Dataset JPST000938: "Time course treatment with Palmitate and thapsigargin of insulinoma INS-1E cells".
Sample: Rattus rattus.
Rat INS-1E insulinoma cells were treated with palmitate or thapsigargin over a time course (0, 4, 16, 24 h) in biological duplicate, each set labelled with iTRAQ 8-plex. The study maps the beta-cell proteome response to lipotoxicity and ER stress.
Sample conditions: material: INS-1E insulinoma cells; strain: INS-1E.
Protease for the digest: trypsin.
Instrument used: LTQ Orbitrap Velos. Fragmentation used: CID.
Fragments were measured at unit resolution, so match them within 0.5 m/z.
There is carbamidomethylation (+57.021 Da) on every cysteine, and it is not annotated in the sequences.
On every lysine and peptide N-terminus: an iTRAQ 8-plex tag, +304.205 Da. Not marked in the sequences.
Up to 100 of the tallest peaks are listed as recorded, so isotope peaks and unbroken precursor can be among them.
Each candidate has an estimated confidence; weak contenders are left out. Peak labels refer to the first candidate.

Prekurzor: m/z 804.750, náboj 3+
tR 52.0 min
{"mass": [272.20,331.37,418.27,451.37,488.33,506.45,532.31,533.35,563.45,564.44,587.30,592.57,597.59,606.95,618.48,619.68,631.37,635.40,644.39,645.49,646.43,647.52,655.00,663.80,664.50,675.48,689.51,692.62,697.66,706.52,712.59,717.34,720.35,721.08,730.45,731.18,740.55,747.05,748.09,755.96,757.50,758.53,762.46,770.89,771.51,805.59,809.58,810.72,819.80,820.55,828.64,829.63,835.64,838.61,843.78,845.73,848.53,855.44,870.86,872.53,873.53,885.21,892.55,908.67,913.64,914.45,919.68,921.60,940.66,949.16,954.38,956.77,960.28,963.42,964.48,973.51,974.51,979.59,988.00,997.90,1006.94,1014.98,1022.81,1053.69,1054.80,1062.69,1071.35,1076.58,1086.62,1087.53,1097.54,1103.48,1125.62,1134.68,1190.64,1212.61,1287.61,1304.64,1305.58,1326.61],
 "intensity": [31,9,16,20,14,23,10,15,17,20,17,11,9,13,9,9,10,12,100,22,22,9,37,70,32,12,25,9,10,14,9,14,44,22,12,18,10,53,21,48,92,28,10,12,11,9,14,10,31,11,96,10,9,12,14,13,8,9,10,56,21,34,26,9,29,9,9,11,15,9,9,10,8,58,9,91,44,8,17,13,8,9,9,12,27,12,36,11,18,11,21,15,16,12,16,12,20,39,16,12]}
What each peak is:
272.20: y2 +PR
488.33: y4 +SE
587.30: y5 +V
644.39: y6 +G
757.50: y7 +I
872.53: y8 +D
973.51: y9 +T
1086.62: y10 +L
418.27: b1 +I
689.51: b3 +RD
1125.62: b6 +YCL
563.45: b6 2+
1212.61: b7 +S
606.95: b7 2+
663.80: b8 2+ +N
720.35: b9 2+ +L
770.89: b10 2+ +T
828.64: b11 2+ +D
885.21: b12 2+ +I
913.64: b13 2+ +G
963.42: b14 2+ +V
1071.35: b16 2+ +SE
855.44: y8-NH3
645.49: y6 M+1
758.53: y7 M+1
873.53: y8 M+1
974.51: y9 M+1
1087.53: y10 M+1
Top hit: IRDYCLSNLTDIGVSEPR, probability 0.99
PTMs: only the fixed ones; Formula: C96[13C]7H170N29[15N]O34S; Monoisotopic mass: 2411.2422 Da; Measured neutral mass: 2411.228 Da